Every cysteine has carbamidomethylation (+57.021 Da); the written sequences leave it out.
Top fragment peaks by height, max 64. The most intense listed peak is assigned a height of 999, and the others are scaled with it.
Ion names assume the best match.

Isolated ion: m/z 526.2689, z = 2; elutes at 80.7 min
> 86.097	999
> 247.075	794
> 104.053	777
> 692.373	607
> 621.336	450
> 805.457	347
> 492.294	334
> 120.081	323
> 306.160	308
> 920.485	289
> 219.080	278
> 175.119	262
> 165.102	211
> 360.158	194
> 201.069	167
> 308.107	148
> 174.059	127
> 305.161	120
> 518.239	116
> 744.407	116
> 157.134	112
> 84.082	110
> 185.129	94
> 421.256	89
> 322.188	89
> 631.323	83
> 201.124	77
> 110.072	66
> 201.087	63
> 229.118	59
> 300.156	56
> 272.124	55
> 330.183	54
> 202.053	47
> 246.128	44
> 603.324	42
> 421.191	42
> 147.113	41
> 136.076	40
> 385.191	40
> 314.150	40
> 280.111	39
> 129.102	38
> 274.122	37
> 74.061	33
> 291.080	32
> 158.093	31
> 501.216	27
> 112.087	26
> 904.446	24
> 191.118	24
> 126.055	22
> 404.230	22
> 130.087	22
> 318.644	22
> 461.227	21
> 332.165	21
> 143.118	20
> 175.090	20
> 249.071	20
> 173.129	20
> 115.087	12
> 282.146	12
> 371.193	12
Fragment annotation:
- y1, 175.119
- y2, 322.188
- y3, 421.256
- y4, 492.294
- y5, 621.336
- y6, 692.373
- y7, 805.457
- y8, 920.485
- b2, 247.075
- b3, 360.158
- y1-NH3, 158.093
- y2-NH3, 305.161
- y3-NH3, 404.230
- y5-H2O, 603.324
- a2, 219.080
- a3, 332.165
- internal LA-CO, 157.134
- internal LA, 185.129
- internal AE, 201.087
- internal DL-CO, 201.124
- internal DL, 229.118
- internal AEA, 272.124
- internal DLA, 300.156
- internal AEAV, 371.193
- immonium L/I, 86.097
- immonium M, 104.053
- immonium R-NH3, 112.087
- immonium F, 120.081
Best hit: MDLAEAVFR
Conf.: 90%
Also possible: none
Modifications: none | Chemical formula: C46H74N12O14S | Calculated monoisotopic mass: 1050.5168 Da | Explained intensity: 75% | Bond coverage: 8 of 8 | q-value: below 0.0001 | Source protein: Integration host factor subunit alpha (ihfA, A1B366) | Residues: 9-17 | Measured neutral mass: 1050.523 Da | Order taken from the database: none

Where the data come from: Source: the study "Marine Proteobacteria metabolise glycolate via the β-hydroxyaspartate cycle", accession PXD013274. The sample analysed here came from Paracoccus denitrificans PD1222. Conditions of this sample: strain: PD1222; material: cells; time: mid-exponential phase; extract: SDS lysate, tryptic peptides (SP3). The peptides come from proteins digested with trypsin. Instrument: Q Exactive.